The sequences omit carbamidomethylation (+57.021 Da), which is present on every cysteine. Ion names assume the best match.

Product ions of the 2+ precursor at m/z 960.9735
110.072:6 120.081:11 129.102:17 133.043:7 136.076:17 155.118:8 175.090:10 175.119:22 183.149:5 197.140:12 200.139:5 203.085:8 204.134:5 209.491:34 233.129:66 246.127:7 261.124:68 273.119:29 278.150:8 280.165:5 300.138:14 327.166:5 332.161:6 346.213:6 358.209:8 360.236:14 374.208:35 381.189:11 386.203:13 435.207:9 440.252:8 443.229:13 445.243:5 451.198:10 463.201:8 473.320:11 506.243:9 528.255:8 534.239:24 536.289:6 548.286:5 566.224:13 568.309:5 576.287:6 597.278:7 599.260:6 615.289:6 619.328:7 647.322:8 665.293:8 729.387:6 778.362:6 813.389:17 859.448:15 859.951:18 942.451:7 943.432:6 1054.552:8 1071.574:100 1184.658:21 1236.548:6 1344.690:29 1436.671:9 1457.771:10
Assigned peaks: 204.13 = y2+ +GK | 451.20 = y4+ +CS | 566.22 = y5+ +D | 665.29 = y6+ +V | 1236.55 = y11+ | 1436.67 = y13+ +SL | 273.12 = b3+ +TGN | 386.20 = b4+ +L | 129.10 = y1-H2O+ | 358.21 = a4+ | 133.04 = immonium C(cam)
Peptide: TGNLVSLSEQNLVDCSGK, 0.90
Mods: only the fixed ones | Chemical formula: C78H133N23O31S | Precursor mass error: +3.4 ppm | Explained intensity: 14% | Bonds covered: 8 of 17 | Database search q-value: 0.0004 | Measured neutral mass: 1919.932 Da | Order taken from the database: T1-N3, S6-L7, S8-L12, C15-S16, G17-K18
Apparently also in the isolation window: MAPYLCLPNCQVLGKR, 2+, precursor 960.49. Ions: 175.12 = y1+ | 203.09 = b2+ | 300.14 = b3+ | 360.24 = y3+ | 463.20 = b4+ | 473.32 = y4+ | 576.29 = b5+ | 1071.57 = y9+ | 1184.66 = y10+ | 1344.69 = y11+ | 1457.77 = y12+

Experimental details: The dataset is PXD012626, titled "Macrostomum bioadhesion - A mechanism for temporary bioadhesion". Species sampled: Macrostomum lignano. Sample details: strain: DV1. Digestion: trypsin. Precursors were fragmented using HCD; instrument: Q Exactive.